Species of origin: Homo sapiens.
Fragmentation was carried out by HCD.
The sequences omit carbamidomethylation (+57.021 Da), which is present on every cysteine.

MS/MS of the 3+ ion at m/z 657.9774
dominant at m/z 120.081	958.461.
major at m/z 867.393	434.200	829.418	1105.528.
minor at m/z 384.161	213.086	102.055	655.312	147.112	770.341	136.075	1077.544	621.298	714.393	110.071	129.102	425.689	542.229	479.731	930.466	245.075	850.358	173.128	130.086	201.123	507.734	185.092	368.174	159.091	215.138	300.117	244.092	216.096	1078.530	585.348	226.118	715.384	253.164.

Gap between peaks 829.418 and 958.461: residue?
The two peaks differ by 129.043; this matches glutamate (E), residue mass 129.043.

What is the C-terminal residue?
N (asparagine).

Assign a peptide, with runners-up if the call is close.
LRFPAEDEFPDLSAHNN, very high, 99%

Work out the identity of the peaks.
102.055  Imm-E
110.071  Imm-H
120.081  Imm-F
173.128  internal-LS-CO
185.092  internal-PD-CO
201.123  internal-LS
213.086  internal-PD
245.075  internal-ED
253.164  b2-NH3
384.161  y3
425.689  y8-NH3(2+)
434.200  y8(2+)
479.731  b8(2+)
507.734  y9(2+)
542.229  y5
585.348  b5
621.298  internal-PDLSAH
655.312  y6
714.393  b6
770.341  y7
829.418  b7
867.393  y8
930.466  a8
958.461  b8
1105.528  b9

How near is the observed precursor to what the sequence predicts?
Error -1.0 ppm vs. calculated m/z 657.9780.

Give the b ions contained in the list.
b5, b6, b7, b8 and b9.

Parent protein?
Creatine kinase B-type (CKB, P12277), residues 12 to 28.

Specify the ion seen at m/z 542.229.
At m/z 542.229 the ion is y5, which denotes the last 5 residues (SAHNN), charge 1+.